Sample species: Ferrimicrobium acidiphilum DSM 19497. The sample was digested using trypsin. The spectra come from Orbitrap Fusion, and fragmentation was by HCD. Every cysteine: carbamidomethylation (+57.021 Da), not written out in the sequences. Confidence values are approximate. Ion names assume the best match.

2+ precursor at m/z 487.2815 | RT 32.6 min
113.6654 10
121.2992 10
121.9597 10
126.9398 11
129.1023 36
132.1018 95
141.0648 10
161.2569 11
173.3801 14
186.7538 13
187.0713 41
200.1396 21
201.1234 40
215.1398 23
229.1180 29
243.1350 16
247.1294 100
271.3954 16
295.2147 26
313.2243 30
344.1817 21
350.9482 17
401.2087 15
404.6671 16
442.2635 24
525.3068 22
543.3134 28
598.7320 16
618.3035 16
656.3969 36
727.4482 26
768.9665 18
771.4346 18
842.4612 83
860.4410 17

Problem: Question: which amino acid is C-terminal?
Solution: L/I = leucine or isoleucine.

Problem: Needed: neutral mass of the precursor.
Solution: First m/z − 1.00728, then × 2: 972.548 Da.

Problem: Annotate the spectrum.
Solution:
y1 132.1018
int AD 187.0713
b2 200.1396
int TL 215.1398
y2-H2O 229.1180
int LE 243.1350
y2 247.1294
b3-H2O 295.2147
b3 313.2243
int LET 344.1817
b4 442.2635
b5-H2O 525.3068
b5 543.3134
b6 656.3969
b8 842.4612

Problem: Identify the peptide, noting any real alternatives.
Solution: AKLETLADL (99%)

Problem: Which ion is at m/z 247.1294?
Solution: It is y2 at m/z 247.1294: the last 2 residues (DL), charge 1+.

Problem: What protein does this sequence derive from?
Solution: L-lysine--8-amino-7-oxononanoate transaminase (bioK1, A0A0D8FYE0), residues 353 to 361.

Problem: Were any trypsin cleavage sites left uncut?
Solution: 1 left uncut: after K2.

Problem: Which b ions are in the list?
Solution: b2, b3, b4, b5, b6 and b8.